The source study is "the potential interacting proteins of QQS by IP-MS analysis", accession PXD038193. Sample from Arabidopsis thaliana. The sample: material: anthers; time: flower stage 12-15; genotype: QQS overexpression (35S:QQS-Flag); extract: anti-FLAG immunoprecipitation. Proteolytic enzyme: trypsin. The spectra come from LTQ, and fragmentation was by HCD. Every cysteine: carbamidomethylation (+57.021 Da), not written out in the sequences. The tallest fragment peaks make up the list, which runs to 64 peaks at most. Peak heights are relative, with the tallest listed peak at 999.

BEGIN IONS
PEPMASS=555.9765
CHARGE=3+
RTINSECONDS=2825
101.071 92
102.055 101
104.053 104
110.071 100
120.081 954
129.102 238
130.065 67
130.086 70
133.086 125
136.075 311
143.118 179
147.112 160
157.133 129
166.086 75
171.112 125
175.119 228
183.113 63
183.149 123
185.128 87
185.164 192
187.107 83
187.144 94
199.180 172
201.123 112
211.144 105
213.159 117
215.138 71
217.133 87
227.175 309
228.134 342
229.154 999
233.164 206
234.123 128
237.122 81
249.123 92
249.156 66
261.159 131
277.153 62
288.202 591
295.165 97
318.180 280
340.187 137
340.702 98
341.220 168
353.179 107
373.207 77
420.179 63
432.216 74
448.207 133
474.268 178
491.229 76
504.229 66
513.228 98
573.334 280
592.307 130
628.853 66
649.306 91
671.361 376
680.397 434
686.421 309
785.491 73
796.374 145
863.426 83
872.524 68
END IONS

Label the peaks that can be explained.
175.119 is y1 +R, 288.202 is y2 +I, 474.268 is y4 +AD, 573.334 is y5 +V, 686.421 is y6 +L, 785.491 is y7 +V, 872.524 is y8 +S, 211.144 is b2 +PL, 340.187 is b3 +E, 863.426 is b9-H2O, 183.149 is a2, 101.071 is Q immonium, 102.055 is E immonium

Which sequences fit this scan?
PLEPGTQASVLVADIR (99%)

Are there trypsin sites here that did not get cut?
It has none.

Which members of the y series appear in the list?
y1, y2, y4, y5, y6, y7 and y8.

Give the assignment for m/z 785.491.
At m/z 785.491 the ion is y7, which denotes the last 7 residues (VLVADIR), charge 1+.